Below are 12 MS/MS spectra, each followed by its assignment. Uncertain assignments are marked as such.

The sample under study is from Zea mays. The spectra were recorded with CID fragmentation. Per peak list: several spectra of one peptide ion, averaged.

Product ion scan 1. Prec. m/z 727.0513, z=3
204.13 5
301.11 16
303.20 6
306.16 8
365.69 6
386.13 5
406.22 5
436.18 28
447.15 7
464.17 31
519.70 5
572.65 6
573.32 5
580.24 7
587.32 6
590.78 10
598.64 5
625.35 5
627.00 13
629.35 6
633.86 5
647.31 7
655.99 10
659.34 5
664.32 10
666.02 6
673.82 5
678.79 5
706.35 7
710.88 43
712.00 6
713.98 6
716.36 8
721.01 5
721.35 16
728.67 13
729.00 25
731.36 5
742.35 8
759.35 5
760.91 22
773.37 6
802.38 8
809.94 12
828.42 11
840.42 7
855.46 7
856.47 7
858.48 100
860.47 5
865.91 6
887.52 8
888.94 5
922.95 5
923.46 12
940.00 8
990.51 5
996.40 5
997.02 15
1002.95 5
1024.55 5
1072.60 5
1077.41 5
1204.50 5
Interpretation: N[Deamidated]ANYPVVPGHEIAGLITEVGK
Probability correct: 85%
Lower-ranked matches: NAN[Deamidated]YPVVPGHEIAGLITEVGK - 5%
Too few site-determining ions to place the modification firmly.
Matched intensity: 53%
Residues the ladder does not order: N1-A2, P8-G9, H10-I12, A13-E18, G20-K21
Annotation under the best match:
204.13 5 y2
301.11 16 b3
303.20 6 y3
306.16 8 unassigned
365.69 6 unassigned
386.13 5 unassigned
406.22 5 unassigned
436.18 28 a4
447.15 7 b4-NH3
464.17 31 b4
519.70 5 unassigned
572.65 6 unassigned
573.32 5 unassigned
580.24 7 unassigned
587.32 6 internal PVVPGH
590.78 10 unassigned
598.64 5 unassigned
625.35 5 y12-NH3^2
627.00 13 y18^3
629.35 6 y6-NH3
633.86 5 y12^2
647.31 7 unassigned
655.99 10 unassigned
659.34 5 unassigned
664.32 10 unassigned
666.02 6 unassigned
673.82 5 b13-NH3^2
678.79 5 unassigned
706.35 7 unassigned
710.88 43 y14^2
712.00 6 unassigned
713.98 6 unassigned
716.36 8 unassigned
721.01 5 unassigned
721.35 16 precursor-NH3^3
728.67 13 unassigned
729.00 25 unassigned
731.36 5 a7
742.35 8 unassigned
759.35 5 b7
760.91 22 unassigned
773.37 6 unassigned
802.38 8 unassigned
809.94 12 y16^2
828.42 11 unassigned
840.42 7 unassigned
855.46 7 unassigned
856.47 7 unassigned
858.48 100 y17^2
860.47 5 unassigned
865.91 6 b17-NH3^2
887.52 8 y9
888.94 5 unassigned
922.95 5 unassigned
923.46 12 unassigned
940.00 8 y18^2
990.51 5 unassigned
996.40 5 unassigned
997.02 15 y19^2
1002.95 5 unassigned
1024.55 5 unassigned
1072.60 5 unassigned
1077.41 5 unassigned
1204.50 5 unassigned

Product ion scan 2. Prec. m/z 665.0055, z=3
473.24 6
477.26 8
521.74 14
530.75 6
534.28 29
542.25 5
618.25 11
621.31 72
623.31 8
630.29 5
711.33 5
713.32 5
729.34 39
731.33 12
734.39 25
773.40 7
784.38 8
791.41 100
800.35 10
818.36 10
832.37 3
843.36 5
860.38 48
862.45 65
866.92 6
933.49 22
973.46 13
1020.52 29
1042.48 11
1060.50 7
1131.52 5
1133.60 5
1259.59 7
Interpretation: NKPSTGSGMLSAAGLSGGTTAK
Probability correct: 90%
Lower-ranked matches: none close
Matched intensity: 86%
Residues the ladder does not order: N1-G8, G18-K22
Annotation:
473.24 6 unassigned
477.26 8 y5
521.74 14 b11-H2O^2
530.75 6 b11^2
534.28 29 y6
542.25 5 unassigned
618.25 11 unassigned
621.31 72 y7
623.31 8 unassigned
630.29 5 b14^2
711.33 5 b8-H2O
713.32 5 unassigned
729.34 39 b8
731.33 12 unassigned
734.39 25 y8
773.40 7 unassigned
784.38 8 unassigned
791.41 100 y9
800.35 10 unassigned
818.36 10 unassigned
832.37 3 unassigned
843.36 5 b9-NH3
860.38 48 b9
862.45 65 y10
866.92 6 y20-H2O^2
933.49 22 y11
973.46 13 b10
1020.52 29 y12
1042.48 11 b11-H2O
1060.50 7 b11
1131.52 5 b12
1133.60 5 y13
1259.59 7 b14

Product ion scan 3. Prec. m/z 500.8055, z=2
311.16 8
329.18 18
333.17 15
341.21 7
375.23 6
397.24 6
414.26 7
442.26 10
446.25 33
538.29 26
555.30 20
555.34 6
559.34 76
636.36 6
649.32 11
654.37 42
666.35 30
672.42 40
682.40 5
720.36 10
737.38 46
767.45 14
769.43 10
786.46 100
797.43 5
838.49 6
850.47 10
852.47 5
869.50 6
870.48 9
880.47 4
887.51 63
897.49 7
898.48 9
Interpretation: LTNIIIDAK
Probability correct: 99%
Lower-ranked matches: none close
Matched intensity: 60%
Residues the ladder does not order: D7-K9
Annotation:
311.16 8 b3-H2O
329.18 18 b3
333.17 15 y3
341.21 7 internal NII
375.23 6 unassigned
397.24 6 unassigned
414.26 7 a4
442.26 10 b4
446.25 33 y4
538.29 26 unassigned
555.30 20 unassigned
555.34 6 b5
559.34 76 y5
636.36 6 unassigned
649.32 11 unassigned
654.37 42 unassigned
666.35 30 unassigned
672.42 40 y6
682.40 5 unassigned
720.36 10 unassigned
737.38 46 unassigned
767.45 14 unassigned
769.43 10 y7-NH3
786.46 100 y7
797.43 5 unassigned
838.49 6 unassigned
850.47 10 unassigned
852.47 5 unassigned
869.50 6 y8-H2O
870.48 9 y8-NH3
880.47 4 unassigned
887.51 63 y8
897.49 7 unassigned
898.48 9 unassigned

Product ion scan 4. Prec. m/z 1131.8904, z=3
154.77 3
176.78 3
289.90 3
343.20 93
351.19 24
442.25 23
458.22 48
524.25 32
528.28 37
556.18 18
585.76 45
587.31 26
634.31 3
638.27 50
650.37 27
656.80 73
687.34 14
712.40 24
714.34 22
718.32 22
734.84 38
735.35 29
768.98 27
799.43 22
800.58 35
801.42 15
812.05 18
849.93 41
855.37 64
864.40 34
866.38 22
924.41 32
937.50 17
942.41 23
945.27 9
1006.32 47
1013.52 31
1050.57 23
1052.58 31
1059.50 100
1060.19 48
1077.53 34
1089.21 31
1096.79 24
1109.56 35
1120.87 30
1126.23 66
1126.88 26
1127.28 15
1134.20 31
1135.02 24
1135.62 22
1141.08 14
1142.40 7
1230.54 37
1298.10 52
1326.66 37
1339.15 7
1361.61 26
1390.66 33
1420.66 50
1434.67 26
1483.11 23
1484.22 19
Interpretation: MSPLVSALHLYDIAADVEGVAADLSHC[Carbamidomethyl]NTPAR
Probability correct: 90%
Lower-ranked matches: none close
Matched intensity: 25%
Residues the ladder does not order: M1-V5, S6-L8, H9-E18, G19-V20, D23-L24, C27-T29, P30-R32
Annotation:
154.77 3 unassigned
176.78 3 unassigned
289.90 3 unassigned
343.20 93 y3
351.19 24 unassigned
442.25 23 unassigned
458.22 48 unassigned
524.25 32 unassigned
528.28 37 b5
556.18 18 unassigned
585.76 45 y10^2
587.31 26 unassigned
634.31 3 unassigned
638.27 50 unassigned
650.37 27 unassigned
656.80 73 y12^2
687.34 14 unassigned
712.40 24 unassigned
714.34 22 unassigned
718.32 22 y6
734.84 38 y14^2
735.35 29 y14^2 M+1
768.98 27 unassigned
799.43 22 b8
800.58 35 unassigned
801.42 15 unassigned
812.05 18 unassigned
849.93 41 unassigned
855.37 64 y7
864.40 34 unassigned
866.38 22 unassigned
924.41 32 unassigned
937.50 17 unassigned
942.41 23 y8
945.27 9 unassigned
1006.32 47 unassigned
1013.52 31 unassigned
1050.57 23 unassigned
1052.58 31 unassigned
1059.50 100 unassigned
1060.19 48 unassigned
1077.53 34 unassigned
1089.21 31 unassigned
1096.79 24 unassigned
1109.56 35 unassigned
1120.87 30 unassigned
1126.23 66 unassigned
1126.88 26 unassigned
1127.28 15 unassigned
1134.20 31 unassigned
1135.02 24 unassigned
1135.62 22 unassigned
1141.08 14 unassigned
1142.40 7 unassigned
1230.54 37 unassigned
1298.10 52 y24^2
1326.66 37 unassigned
1339.15 7 unassigned
1361.61 26 unassigned
1390.66 33 unassigned
1420.66 50 unassigned
1434.67 26 unassigned
1483.11 23 unassigned
1484.22 19 unassigned

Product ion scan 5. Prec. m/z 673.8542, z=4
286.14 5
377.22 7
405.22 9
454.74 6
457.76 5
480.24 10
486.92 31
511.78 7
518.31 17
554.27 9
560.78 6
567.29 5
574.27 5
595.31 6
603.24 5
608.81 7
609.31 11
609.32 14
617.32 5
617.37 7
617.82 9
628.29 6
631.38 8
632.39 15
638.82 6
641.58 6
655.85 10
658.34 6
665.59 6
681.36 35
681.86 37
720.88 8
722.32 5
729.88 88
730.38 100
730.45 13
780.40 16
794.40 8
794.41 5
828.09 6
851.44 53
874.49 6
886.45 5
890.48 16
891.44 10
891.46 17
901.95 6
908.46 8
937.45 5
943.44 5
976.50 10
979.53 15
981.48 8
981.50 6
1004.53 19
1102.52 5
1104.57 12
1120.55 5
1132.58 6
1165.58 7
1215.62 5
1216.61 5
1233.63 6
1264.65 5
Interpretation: LPVAHIVC[Carbamidomethyl]NQ[Deamidated]TPPVGEKPSLMTFR
Probability correct: 80%
Lower-ranked matches: LPVAHIVC[Carbamidomethyl]N[Deamidated]QTPPVGEKPSLMTFR - 15%
Too few site-determining ions to place the modification firmly.
Annotation under the best match:
286.14 5 internal VGE
377.22 7 unassigned
405.22 9 y3-H2O
454.74 6 unassigned
457.76 5 unassigned
480.24 10 internal PPVGE
486.92 31 y13^3
511.78 7 unassigned
518.31 17 b5
554.27 9 y4
560.78 6 unassigned
567.29 5 b10^2
574.27 5 unassigned
595.31 6 unassigned
603.24 5 unassigned
608.81 7 b11-H2O^2
609.31 11 unassigned
609.32 14 unassigned
617.32 5 unassigned
617.37 7 internal PVAHIV
617.82 9 b11^2
628.29 6 unassigned
631.38 8 b6
632.39 15 unassigned
638.82 6 unassigned
641.58 6 unassigned
655.85 10 unassigned
658.34 6 unassigned
665.59 6 unassigned
681.36 35 y12^2
681.86 37 y12^2 M+1
720.88 8 y13-H2O^2
722.32 5 unassigned
729.88 88 y13^2
730.38 100 y13^2 M+1
730.45 13 b7
780.40 16 y14^2
794.40 8 unassigned
794.41 5 unassigned
828.09 6 y22^3
851.44 53 y7
874.49 6 unassigned
886.45 5 unassigned
890.48 16 b8
891.44 10 unassigned
891.46 17 unassigned
901.95 6 y16^2
908.46 8 unassigned
937.45 5 unassigned
943.44 5 unassigned
976.50 10 unassigned
979.53 15 y8
981.48 8 unassigned
981.50 6 unassigned
1004.53 19 b9
1102.52 5 unassigned
1104.57 12 unassigned
1120.55 5 unassigned
1132.58 6 unassigned
1165.58 7 y10
1215.62 5 unassigned
1216.61 5 b11-H2O
1233.63 6 unassigned
1264.65 5 y11

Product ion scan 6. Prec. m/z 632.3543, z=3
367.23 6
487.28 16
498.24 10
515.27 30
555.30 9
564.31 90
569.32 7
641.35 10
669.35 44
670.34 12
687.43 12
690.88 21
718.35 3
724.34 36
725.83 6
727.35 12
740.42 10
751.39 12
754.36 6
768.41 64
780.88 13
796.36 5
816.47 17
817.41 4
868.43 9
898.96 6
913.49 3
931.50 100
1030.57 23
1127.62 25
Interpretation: LSTNVPGVPVDESNLIIK
Probability correct: 90%
Lower-ranked matches: none close
Matched intensity: 80%
Residues the ladder does not order: L1-N4, P6-G7, S13-K18
Annotation:
367.23 6 unassigned
487.28 16 a5
498.24 10 unassigned
515.27 30 b5
555.30 9 y10-H2O^2
564.31 90 y10^2
569.32 7 unassigned
641.35 10 a7
669.35 44 b7
670.34 12 b7 M+1
687.43 12 y6
690.88 21 y13^2
718.35 3 unassigned
724.34 36 unassigned
725.83 6 unassigned
727.35 12 unassigned
740.42 10 y14^2
751.39 12 b8-NH3
754.36 6 unassigned
768.41 64 b8
780.88 13 unassigned
796.36 5 unassigned
816.47 17 y7
817.41 4 unassigned
868.43 9 unassigned
898.96 6 unassigned
913.49 3 y8-H2O
931.50 100 y8
1030.57 23 y9
1127.62 25 y10

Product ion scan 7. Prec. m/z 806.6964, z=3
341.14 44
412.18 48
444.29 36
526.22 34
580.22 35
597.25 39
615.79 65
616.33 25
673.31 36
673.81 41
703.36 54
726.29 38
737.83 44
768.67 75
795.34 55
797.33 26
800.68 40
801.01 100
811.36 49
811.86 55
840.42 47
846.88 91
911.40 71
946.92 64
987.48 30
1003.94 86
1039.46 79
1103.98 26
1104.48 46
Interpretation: NPEANAEAFEN[Deamidated]GWFHSGDLGVR
Probability correct: 99%
Lower-ranked matches: none close
Matched intensity: 96%
Residues the ladder does not order: G12-W13, G17-D18, L19-R22
Annotation:
341.14 44 b3
412.18 48 b4
444.29 36 y4
526.22 34 b5
580.22 35 b6-NH3
597.25 39 b6
615.79 65 y11^2
616.33 25 y6
673.31 36 y12^2
673.81 41 y12^2 M+1
703.36 54 y7
726.29 38 b7
737.83 44 y13^2
768.67 75 y21^3
795.34 55 unassigned
797.33 26 b8
800.68 40 precursor-H2O^3
801.01 100 precursor-NH3^3
811.36 49 y14^2
811.86 55 y14^2 M+1
840.42 47 y8
846.88 91 y15^2
911.40 71 y16^2
946.92 64 y17^2
987.48 30 y9
1003.94 86 y18^2
1039.46 79 y19^2
1103.98 26 y20^2
1104.48 46 y20^2 M+1

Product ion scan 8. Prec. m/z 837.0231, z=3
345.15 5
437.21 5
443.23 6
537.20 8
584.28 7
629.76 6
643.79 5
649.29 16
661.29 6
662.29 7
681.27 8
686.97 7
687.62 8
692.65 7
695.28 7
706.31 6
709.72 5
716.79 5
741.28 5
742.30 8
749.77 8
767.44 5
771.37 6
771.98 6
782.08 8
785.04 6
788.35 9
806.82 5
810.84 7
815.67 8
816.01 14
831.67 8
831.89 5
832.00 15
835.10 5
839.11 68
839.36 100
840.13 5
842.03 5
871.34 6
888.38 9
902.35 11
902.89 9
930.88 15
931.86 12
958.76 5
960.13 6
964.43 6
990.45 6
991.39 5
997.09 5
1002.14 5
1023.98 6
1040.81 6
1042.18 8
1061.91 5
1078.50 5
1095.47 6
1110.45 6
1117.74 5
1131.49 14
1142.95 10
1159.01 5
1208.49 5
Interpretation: PQYM[Oxidation]IGSGNNKDC[Carbamidomethyl]EEWFFDR
Probability correct: 90%
Lower-ranked matches: none close
Matched intensity: 19%
Residues the ladder does not order: P1-I5, S7-N9, K11-D12, E14-W16, D19-R20
Annotation:
345.15 5 unassigned
437.21 5 y3
443.23 6 unassigned
537.20 8 unassigned
584.28 7 y4
629.76 6 unassigned
643.79 5 unassigned
649.29 16 b5
661.29 6 b12^2
662.29 7 unassigned
681.27 8 unassigned
686.97 7 unassigned
687.62 8 unassigned
692.65 7 unassigned
695.28 7 unassigned
706.31 6 b6
709.72 5 unassigned
716.79 5 unassigned
741.28 5 b13^2
742.30 8 unassigned
749.77 8 unassigned
767.44 5 unassigned
771.37 6 unassigned
771.98 6 unassigned
782.08 8 unassigned
785.04 6 unassigned
788.35 9 unassigned
806.82 5 unassigned
810.84 7 unassigned
815.67 8 precursor-CH4SO^3
816.01 14 precursor-CH4SO^3 M+1
831.67 8 unassigned
831.89 5 unassigned
832.00 15 unassigned
835.10 5 unassigned
839.11 68 unassigned
839.36 100 unassigned
840.13 5 unassigned
842.03 5 unassigned
871.34 6 unassigned
888.38 9 unassigned
902.35 11 y14^2
902.89 9 unassigned
930.88 15 y15^2
931.86 12 unassigned
958.76 5 unassigned
960.13 6 unassigned
964.43 6 b9
990.45 6 unassigned
991.39 5 unassigned
997.09 5 unassigned
1002.14 5 unassigned
1023.98 6 unassigned
1040.81 6 unassigned
1042.18 8 unassigned
1061.91 5 unassigned
1078.50 5 b10
1095.47 6 unassigned
1110.45 6 b18^2
1117.74 5 unassigned
1131.49 14 unassigned
1142.95 10 unassigned
1159.01 5 b19-H2O^2
1208.49 5 unassigned

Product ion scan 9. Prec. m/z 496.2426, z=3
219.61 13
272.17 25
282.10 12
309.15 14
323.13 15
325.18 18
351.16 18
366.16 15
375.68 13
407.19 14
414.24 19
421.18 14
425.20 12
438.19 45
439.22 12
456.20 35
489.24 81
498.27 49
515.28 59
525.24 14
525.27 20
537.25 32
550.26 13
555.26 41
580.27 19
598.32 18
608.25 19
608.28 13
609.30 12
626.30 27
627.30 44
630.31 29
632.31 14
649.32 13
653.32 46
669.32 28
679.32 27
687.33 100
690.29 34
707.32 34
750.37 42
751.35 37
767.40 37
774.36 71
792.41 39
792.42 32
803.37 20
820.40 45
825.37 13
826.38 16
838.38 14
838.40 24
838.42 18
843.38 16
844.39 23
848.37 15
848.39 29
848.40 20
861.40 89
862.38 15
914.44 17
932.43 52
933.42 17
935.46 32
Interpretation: PSPSSVASSGDTAAPR
Probability correct: 99%
Lower-ranked matches: none close
Matched intensity: 41%
Residues the ladder does not order: P1-S5, A13-R16
Annotation:
219.61 13 unassigned
272.17 25 unassigned
282.10 12 unassigned
309.15 14 unassigned
323.13 15 unassigned
325.18 18 unassigned
351.16 18 b4-H2O
366.16 15 unassigned
375.68 13 unassigned
407.19 14 unassigned
414.24 19 y4
421.18 14 unassigned
425.20 12 unassigned
438.19 45 b5-H2O
439.22 12 unassigned
456.20 35 b5
489.24 81 unassigned
498.27 49 y5-NH3
515.28 59 y5
525.24 14 unassigned
525.27 20 unassigned
537.25 32 b6-H2O
550.26 13 unassigned
555.26 41 b6
580.27 19 unassigned
598.32 18 a7
608.25 19 unassigned
608.28 13 unassigned
609.30 12 unassigned
626.30 27 b7
627.30 44 unassigned
630.31 29 y6
632.31 14 unassigned
649.32 13 unassigned
653.32 46 unassigned
669.32 28 y7-H2O
679.32 27 unassigned
687.33 100 y7
690.29 34 unassigned
707.32 34 unassigned
750.37 42 unassigned
751.35 37 unassigned
767.40 37 unassigned
774.36 71 y8
792.41 39 unassigned
792.42 32 unassigned
803.37 20 unassigned
820.40 45 unassigned
825.37 13 unassigned
826.38 16 unassigned
838.38 14 unassigned
838.40 24 unassigned
838.42 18 unassigned
843.38 16 y9-H2O
844.39 23 unassigned
848.37 15 unassigned
848.39 29 unassigned
848.40 20 unassigned
861.40 89 y9
862.38 15 unassigned
914.44 17 unassigned
932.43 52 y10
933.42 17 y10 M+1
935.46 32 unassigned

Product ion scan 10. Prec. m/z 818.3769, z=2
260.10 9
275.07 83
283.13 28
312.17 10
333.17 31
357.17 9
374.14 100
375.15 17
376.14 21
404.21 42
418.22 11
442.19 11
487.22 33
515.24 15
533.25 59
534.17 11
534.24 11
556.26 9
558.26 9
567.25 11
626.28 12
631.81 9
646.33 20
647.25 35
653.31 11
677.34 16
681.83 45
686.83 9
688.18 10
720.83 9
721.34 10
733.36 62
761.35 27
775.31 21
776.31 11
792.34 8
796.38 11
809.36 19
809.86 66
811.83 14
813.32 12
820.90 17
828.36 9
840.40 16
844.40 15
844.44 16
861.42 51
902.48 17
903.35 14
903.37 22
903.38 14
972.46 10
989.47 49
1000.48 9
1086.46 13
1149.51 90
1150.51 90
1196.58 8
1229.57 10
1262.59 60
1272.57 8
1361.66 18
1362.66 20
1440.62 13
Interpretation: NC[Carbamidomethyl]VLC[Carbamidomethyl]QQSLEAGEK
Probability correct: 99%
Lower-ranked matches: none close
Matched intensity: 69%
Residues the ladder does not order: G12-K14
Annotation:
260.10 9 internal C[Carbamidomethyl]V
275.07 83 b2
283.13 28 unassigned
312.17 10 unassigned
333.17 31 y3
357.17 9 unassigned
374.14 100 b3
375.15 17 unassigned
376.14 21 unassigned
404.21 42 y4
418.22 11 unassigned
442.19 11 unassigned
487.22 33 b4
515.24 15 y5-H2O
533.25 59 y5
534.17 11 unassigned
534.24 11 y5 M+1
556.26 9 unassigned
558.26 9 unassigned
567.25 11 unassigned
626.28 12 unassigned
631.81 9 unassigned
646.33 20 y6
647.25 35 b5
653.31 11 unassigned
677.34 16 unassigned
681.83 45 unassigned
686.83 9 unassigned
688.18 10 unassigned
720.83 9 unassigned
721.34 10 unassigned
733.36 62 y7
761.35 27 y13^2
775.31 21 b6
776.31 11 b6 M+1
792.34 8 unassigned
796.38 11 unassigned
809.36 19 precursor-H2O^2
809.86 66 precursor-NH3^2
811.83 14 unassigned
813.32 12 unassigned
820.90 17 unassigned
828.36 9 unassigned
840.40 16 unassigned
844.40 15 y8-NH3
844.44 16 unassigned
861.42 51 y8
902.48 17 unassigned
903.35 14 unassigned
903.37 22 unassigned
903.38 14 b7
972.46 10 y9-NH3
989.47 49 y9
1000.48 9 unassigned
1086.46 13 b9-NH3
1149.51 90 y10
1150.51 90 y10 M+1
1196.58 8 unassigned
1229.57 10 unassigned
1262.59 60 y11
1272.57 8 unassigned
1361.66 18 y12
1362.66 20 y12 M+1
1440.62 13 unassigned

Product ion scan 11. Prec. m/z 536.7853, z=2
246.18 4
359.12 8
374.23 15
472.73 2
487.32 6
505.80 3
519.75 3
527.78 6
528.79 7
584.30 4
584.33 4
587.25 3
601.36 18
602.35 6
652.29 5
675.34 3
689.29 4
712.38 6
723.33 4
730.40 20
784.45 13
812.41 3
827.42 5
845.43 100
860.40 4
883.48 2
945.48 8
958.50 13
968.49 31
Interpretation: NLDENIGAVK
Probability correct: 99%
Lower-ranked matches: none close
Matched intensity: 67%
Residues the ladder does not order: G7-A8, V9-K10
Annotation:
246.18 4 y2
359.12 8 internal DEN
374.23 15 y4
472.73 2 unassigned
487.32 6 y5
505.80 3 unassigned
519.75 3 unassigned
527.78 6 precursor-H2O^2
528.79 7 unassigned
584.30 4 unassigned
584.33 4 y6-NH3
587.25 3 unassigned
601.36 18 y6
602.35 6 unassigned
652.29 5 unassigned
675.34 3 unassigned
689.29 4 unassigned
712.38 6 y7-H2O
723.33 4 unassigned
730.40 20 y7
784.45 13 unassigned
812.41 3 unassigned
827.42 5 y8-H2O
845.43 100 y8
860.40 4 unassigned
883.48 2 unassigned
945.48 8 unassigned
958.50 13 y9
968.49 31 unassigned

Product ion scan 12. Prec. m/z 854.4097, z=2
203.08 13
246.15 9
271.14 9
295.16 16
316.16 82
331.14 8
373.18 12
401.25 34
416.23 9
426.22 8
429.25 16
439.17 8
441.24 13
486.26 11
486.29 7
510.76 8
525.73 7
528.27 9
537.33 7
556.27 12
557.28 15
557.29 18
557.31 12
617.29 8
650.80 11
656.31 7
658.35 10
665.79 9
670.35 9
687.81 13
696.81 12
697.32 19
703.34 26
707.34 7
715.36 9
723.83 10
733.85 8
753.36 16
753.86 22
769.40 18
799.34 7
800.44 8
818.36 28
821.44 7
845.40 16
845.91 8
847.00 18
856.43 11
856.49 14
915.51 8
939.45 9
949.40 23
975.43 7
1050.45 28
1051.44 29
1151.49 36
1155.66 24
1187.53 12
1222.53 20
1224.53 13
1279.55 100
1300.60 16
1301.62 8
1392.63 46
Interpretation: MAIIGATTMDFDFFK
Probability correct: 99%
Lower-ranked matches: none close
Matched intensity: 62%
Residues the ladder does not order: M1-A2, F13-K15
Annotation:
203.08 13 b2
246.15 9 unassigned
271.14 9 unassigned
295.16 16 unassigned
316.16 82 b3
331.14 8 unassigned
373.18 12 unassigned
401.25 34 a4
416.23 9 unassigned
426.22 8 unassigned
429.25 16 b4
439.17 8 unassigned
441.24 13 y3
486.26 11 b5
486.29 7 unassigned
510.76 8 unassigned
525.73 7 y8^2
528.27 9 unassigned
537.33 7 unassigned
556.27 12 y4
557.28 15 unassigned
557.29 18 unassigned
557.31 12 b6
617.29 8 unassigned
650.80 11 unassigned
656.31 7 unassigned
658.35 10 b7
665.79 9 unassigned
670.35 9 unassigned
687.81 13 y12-H2O^2
696.81 12 y12^2
697.32 19 y12^2 M+1
703.34 26 y5
707.34 7 unassigned
715.36 9 unassigned
723.83 10 unassigned
733.85 8 unassigned
753.36 16 y13^2
753.86 22 y13^2 M+1
769.40 18 unassigned
799.34 7 unassigned
800.44 8 unassigned
818.36 28 y6
821.44 7 unassigned
845.40 16 precursor-H2O^2
845.91 8 precursor-H2O^2 M+1
847.00 18 unassigned
856.43 11 unassigned
856.49 14 unassigned
915.51 8 unassigned
939.45 9 unassigned
949.40 23 y7
975.43 7 unassigned
1050.45 28 y8
1051.44 29 y8 M+1
1151.49 36 y9
1155.66 24 unassigned
1187.53 12 unassigned
1222.53 20 y10
1224.53 13 unassigned
1279.55 100 y11
1300.60 16 unassigned
1301.62 8 unassigned
1392.63 46 y12